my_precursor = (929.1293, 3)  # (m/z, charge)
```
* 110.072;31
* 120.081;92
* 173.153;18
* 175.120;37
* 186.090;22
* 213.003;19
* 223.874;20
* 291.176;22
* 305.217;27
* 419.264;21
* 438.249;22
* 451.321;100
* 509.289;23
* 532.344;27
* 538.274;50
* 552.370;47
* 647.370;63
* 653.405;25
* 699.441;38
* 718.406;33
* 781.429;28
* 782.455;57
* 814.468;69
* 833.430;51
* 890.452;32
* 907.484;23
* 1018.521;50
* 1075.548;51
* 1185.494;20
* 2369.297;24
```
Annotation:
y1 451.321
y2 552.370
y3 699.441
y4 814.468
b1 419.264
b2 532.344
b3 647.370
b4 718.406
b5 833.430
b6 890.452
b7 1018.521
b8 1075.548
int. GQ 186.090
imm. F 120.081
cleaved tag 305.217
ID: [+304.2071]-NIDADGQGFC[+57.0215]QGGFSIDFTK[+304.2071], fairly confident
PTMs: a TMTpro tag on the N-terminus, carbamidomethylation on C10 and a TMTpro tag on K20 | Mass error: -0.5 ppm | Backbone bonds with an ion: 12 of 19 | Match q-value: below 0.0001 | Species: Mus musculus

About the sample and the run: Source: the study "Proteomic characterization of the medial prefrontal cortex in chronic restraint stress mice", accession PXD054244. Biological source: Mus musculus. The proteins underwent trypsin digestion. Spectra from Orbitrap Fusion Lumos.